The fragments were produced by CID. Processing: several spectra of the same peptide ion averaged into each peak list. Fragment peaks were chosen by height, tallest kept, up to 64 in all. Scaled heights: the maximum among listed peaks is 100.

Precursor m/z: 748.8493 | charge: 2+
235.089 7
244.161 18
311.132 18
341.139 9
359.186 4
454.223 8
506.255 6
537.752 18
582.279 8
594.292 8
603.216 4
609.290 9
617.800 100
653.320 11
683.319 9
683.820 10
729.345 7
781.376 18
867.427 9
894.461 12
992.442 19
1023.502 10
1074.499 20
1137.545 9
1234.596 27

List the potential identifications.
MMPNEIQFFDPK
P(correct): 0.99
Other candidates: none close

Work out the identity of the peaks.
235.089 (a2), 244.161 (y2), 341.139 (int(PNE)), 359.186 (y3), 454.223 (int(PNEI)), 506.255 (y4), 582.279 (int(PNEIQ)), 603.216 (b5), 609.290 (y10-NH3++), 617.800 (y10++), 653.320 (y5), 683.319 (y11++), 683.820 (y11++ isotope), 729.345 (int(PNEIQF)), 781.376 (y6), 894.461 (y7), 1023.502 (y8), 1137.545 (y9), 1234.596 (y10)

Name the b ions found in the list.
b5.

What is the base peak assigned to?
The ion y10++ gives the peak at m/z 617.800; it corresponds to the last 10 residues (PNEIQFFDPK), charge 2+.